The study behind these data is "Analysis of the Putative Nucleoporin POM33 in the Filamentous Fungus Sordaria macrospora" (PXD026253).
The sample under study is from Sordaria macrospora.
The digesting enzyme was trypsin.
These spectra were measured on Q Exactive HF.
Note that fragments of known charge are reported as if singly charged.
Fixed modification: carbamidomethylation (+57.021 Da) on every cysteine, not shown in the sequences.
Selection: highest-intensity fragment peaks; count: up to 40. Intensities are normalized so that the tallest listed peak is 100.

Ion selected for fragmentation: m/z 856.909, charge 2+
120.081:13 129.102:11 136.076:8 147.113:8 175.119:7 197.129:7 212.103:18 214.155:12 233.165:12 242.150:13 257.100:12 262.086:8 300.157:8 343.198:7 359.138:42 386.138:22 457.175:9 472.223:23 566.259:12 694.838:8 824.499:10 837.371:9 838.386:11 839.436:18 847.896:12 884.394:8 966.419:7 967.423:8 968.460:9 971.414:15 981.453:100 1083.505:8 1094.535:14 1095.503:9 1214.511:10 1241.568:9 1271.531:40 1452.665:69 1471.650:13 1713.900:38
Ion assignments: 120.081 [imm F]; 129.102 [y1-H2O+]; 136.076 [imm Y]; 147.113 [y1+]; 233.165 [a2+]; 359.138 [int. PNM[Oxidation]]; 472.223 [int. PNM[Oxidation]L]; 847.896 [precursor-H2O++]; 884.394 [y7+]; 981.453 [y8+]; 1094.535 [y9+]; 1241.568 [y10+]; 1452.665 [y12+]
Best match: LFPNM[Oxidation]LPSTYEEQK
Match confidence: 0.90
Modifications: oxidation on M5 | Molecular formula: C77H117N17O25S | Calculated mass: 1711.8127 Da | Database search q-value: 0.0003 | From protein: Letm1 RBD domain-containing protein (SMACR_02935, A0A8S8ZUX0) | Measured neutral mass: 1711.803 Da | Order not shown by the fragments: L1-F2, P3-N4, S8-Q13